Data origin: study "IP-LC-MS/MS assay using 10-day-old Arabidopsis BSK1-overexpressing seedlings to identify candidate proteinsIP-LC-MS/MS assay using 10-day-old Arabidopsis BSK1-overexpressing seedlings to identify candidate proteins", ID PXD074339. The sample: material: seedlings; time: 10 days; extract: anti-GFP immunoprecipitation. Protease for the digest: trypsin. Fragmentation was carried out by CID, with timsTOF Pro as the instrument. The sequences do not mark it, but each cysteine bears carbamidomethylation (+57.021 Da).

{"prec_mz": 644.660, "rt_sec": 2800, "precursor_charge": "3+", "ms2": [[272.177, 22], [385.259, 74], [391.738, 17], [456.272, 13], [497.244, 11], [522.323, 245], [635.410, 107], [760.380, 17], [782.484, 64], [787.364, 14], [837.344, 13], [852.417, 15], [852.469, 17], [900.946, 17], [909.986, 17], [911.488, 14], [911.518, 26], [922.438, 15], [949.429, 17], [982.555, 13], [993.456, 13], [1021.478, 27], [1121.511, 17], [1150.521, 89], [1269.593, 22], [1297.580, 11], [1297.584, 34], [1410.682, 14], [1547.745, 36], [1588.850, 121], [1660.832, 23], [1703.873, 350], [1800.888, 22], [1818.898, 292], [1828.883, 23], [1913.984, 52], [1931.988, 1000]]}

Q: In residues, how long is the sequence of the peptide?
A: Number of residues: 16.

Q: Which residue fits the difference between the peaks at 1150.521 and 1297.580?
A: gap=147.059; residue=phenylalanine (F); residue mass=147.068

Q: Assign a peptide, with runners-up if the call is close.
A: IDDGTREYAEFLHLPR
Confidence in the match: 99%
Also possible: none in contention

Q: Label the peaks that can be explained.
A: y2 at 272.18; y3 at 385.26; y6^2+ at 391.74; y7^2+ at 456.27; y4 at 522.32; y5 at 635.41; y6 at 782.48; b7 at 787.36; y14^2+ at 852.42; y15-H2O^2+ at 900.95; y7 at 911.52; y8 at 982.56; b9 at 1021.48; b10 at 1150.52; a11 at 1269.59; b11 at 1297.58; b12 at 1410.68; b13 at 1547.75; y13 at 1588.85; b14 at 1660.83; y14 at 1703.87; y15-H2O at 1800.89; y15 at 1818.90; precursor at 1931.99

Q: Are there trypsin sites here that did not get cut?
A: 1; cleavage was missed after R6.